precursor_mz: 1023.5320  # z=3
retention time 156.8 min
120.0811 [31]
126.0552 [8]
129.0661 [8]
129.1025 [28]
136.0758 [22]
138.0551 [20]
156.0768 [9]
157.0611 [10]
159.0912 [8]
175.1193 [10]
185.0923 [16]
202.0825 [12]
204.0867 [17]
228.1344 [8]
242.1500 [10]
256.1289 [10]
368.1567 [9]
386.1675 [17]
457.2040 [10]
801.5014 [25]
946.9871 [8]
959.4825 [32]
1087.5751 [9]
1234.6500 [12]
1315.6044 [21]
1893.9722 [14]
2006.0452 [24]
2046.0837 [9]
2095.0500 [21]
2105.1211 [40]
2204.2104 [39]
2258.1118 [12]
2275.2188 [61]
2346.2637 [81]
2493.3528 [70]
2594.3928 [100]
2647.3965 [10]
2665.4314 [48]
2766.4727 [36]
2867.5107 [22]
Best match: [+57.0215]-GSTTATFAAVVLYVENERWDGVPFILR
Confidence in the match: 60%
Could also be: none found
Matched peaks:
| m/z | ion |
|---|---|
| 120.0811 | Imm-F |
| 136.0758 | Imm-Y |
| 159.0912 | Imm-W |
| 175.1193 | y1 |
| 202.0825 | b2 |
| 242.1500 | AAV internal |
| 386.1675 | b4-H2O |
| 457.2040 | b5-H2O |
| 801.5014 | y7 |
| 946.9871 | y15++ |
| 2006.0452 | y16 |
| 2105.1211 | y17 |
| 2204.2104 | y18 |
| 2275.2188 | y19 |
| 2346.2637 | y20 |
| 2493.3528 | y21 |
| 2594.3928 | y22 |
| 2647.3965 | y23-H2O |
| 2665.4314 | y23 |
| 2766.4727 | y24 |
| 2867.5107 | y25 |

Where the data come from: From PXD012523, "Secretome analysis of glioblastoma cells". Derived from Homo sapiens. Sample details: strain: LN308 glioblastoma cell line; material: conditioned medium (secretome); medium: serum-free DMEM; extract: ethanol-precipitated proteins, tryptic digest. Digestion enzyme: trypsin. Spectrometer: Q Exactive.